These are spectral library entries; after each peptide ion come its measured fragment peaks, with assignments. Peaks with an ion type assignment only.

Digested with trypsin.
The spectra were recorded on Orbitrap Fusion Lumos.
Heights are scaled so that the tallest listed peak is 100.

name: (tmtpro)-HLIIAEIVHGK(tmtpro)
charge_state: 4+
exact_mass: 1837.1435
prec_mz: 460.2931
ions:
- [110.071, 18, "imm H"]
- [185.128, 6, "internal-IA"]
- [221.640, 18, "b1(2+)"]
- [278.182, 30, "b2(2+)"]
- [305.215, 9, "tag ion"]
- [314.170, 21, "internal-IAE"]
- [323.203, 38, "y3(2+)"]
- [334.724, 22, "b3(2+)"]
- [391.265, 16, "b4(2+)"]
- [414.278, 15, "a1"]
- [426.783, 12, "b5(2+)"]
- [427.253, 11, "internal-IIAE"]
- [442.272, 100, "b1"]
- [451.319, 20, "y1"]
- [491.306, 8, "b6(2+)"]
- [508.340, 58, "y2"]
- [527.360, 6, "a2"]
- [529.318, 7, "y7(2+)"]
- [555.356, 41, "b2"]
- [585.861, 11, "y8(2+)"]
- [642.400, 6, "y9(2+)"]
- [645.399, 37, "y3"]
- [668.442, 12, "b3"]
- [744.466, 16, "y4"]
Est. probability: 0.99